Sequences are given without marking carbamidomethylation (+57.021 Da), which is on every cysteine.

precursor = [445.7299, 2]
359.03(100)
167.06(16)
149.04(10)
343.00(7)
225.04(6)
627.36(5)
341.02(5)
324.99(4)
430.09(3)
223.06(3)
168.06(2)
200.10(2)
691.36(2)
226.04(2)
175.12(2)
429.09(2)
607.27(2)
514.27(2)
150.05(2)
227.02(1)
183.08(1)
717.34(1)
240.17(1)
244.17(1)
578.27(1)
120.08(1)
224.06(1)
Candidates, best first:
  AQLQQM[Oxidation]R	90%
Modified residues: oxidation on M6
Molecular formula: C35H63N13O12S
Backbone bonds with an ion: 3 of 6
Protein match: Bacterial proteasome activator (bpa, P9WKX3)
Taxon: Mycobacterium tuberculosis
Neutral mass: 889.445 Da
Ion assignments: 627.36 = y5-CH4SO+ | 200.10 = b2+ | 691.36 = y5+ | 175.12 = y1+ | 514.27 = y4-CH4SO+ | 183.08 = b2-NH3+ | 578.27 = y4+

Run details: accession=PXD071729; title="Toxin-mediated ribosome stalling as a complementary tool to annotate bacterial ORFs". Origin (species): Mycobacterium tuberculosis H37Rv. Proteins were cut into peptides with trypsin. Instrument = Orbitrap Eclipse.